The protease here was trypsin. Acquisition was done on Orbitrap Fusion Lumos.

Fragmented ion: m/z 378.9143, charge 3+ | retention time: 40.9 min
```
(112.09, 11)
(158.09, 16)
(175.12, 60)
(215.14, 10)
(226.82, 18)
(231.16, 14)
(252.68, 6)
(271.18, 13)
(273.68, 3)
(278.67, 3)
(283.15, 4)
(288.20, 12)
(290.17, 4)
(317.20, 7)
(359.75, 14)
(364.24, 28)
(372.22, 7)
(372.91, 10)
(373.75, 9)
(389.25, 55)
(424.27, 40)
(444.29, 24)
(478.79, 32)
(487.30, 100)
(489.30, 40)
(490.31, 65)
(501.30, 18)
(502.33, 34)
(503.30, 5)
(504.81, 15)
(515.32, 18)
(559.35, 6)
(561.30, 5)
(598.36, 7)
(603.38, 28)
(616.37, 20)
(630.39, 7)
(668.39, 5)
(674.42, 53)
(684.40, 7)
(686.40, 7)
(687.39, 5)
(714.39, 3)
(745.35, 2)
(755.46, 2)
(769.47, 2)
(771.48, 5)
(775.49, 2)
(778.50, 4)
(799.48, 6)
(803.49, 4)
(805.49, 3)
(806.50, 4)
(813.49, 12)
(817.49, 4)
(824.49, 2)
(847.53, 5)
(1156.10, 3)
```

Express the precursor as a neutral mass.
The value is 1133.721 Da, the product of (m/z − 1.00728) and 3.

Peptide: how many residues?
Residue count: 7.

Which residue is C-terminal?
R, arginine.

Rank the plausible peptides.
1) [TMTpro]-RATITLR - 99%

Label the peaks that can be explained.
175.12 (y1), 389.25 (y3), 674.42 (y6), 424.27 (b5^2), 502.33 (y4), 603.38 (y5), 616.37 (b3-17), 515.32 (b2-17), 158.09 (y1-17), 231.16 (b1^2), 271.18 (y2-17), 288.20 (y2), 112.09 (Imm-R-17), 215.14 (internal TI), 372.91 (precursor-18^3), 373.75 (b4^2), 372.22 (y3-17), 317.20 (b3^2), 847.53 (b5)

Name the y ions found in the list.
y1, y2, y3, y4, y5 and y6.

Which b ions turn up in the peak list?
b1, b3, b4 and b5.

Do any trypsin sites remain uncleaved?
Yes: after R1 (1 in all).

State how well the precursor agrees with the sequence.
The theoretical m/z is 378.9141, which gives an error of +0.5 ppm.